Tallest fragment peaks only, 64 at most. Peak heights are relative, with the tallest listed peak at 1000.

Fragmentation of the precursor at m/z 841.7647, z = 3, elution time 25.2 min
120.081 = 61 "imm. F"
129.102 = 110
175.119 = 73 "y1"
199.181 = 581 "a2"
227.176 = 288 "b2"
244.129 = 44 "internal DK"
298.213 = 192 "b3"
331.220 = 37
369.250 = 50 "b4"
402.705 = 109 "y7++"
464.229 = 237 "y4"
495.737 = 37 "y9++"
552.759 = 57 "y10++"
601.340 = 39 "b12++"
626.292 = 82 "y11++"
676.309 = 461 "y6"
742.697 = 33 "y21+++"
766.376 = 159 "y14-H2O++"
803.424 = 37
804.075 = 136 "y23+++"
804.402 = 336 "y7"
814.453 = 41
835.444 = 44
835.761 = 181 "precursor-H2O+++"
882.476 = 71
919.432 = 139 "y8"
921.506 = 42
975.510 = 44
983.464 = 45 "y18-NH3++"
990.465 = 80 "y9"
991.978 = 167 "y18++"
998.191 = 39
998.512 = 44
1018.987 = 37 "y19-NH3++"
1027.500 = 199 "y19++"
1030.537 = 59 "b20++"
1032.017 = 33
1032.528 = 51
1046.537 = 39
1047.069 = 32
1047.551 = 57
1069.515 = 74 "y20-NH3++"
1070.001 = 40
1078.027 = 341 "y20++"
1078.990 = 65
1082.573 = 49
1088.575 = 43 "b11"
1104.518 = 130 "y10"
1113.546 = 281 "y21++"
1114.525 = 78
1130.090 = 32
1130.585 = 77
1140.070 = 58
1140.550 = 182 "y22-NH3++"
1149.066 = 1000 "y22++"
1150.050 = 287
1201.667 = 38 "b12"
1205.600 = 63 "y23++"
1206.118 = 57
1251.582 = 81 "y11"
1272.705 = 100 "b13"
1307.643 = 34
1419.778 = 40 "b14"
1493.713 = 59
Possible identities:
- LIAATAGYRGNLAFNADKPDGTMR 0.99
Chemical formula: C109H175N33O34S
Explained intensity: 80%
Source protein: GDP-L-fucose synthase (fcl, B2URI8)
Taxon: Akkermansia muciniphila
Measured neutral mass: 2522.272 Da

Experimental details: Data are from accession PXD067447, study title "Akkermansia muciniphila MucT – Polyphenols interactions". Source organism: Akkermansia muciniphila ATCC BAA-835. The protease used was trypsin. Instrument: Orbitrap Exploris 480, HCD.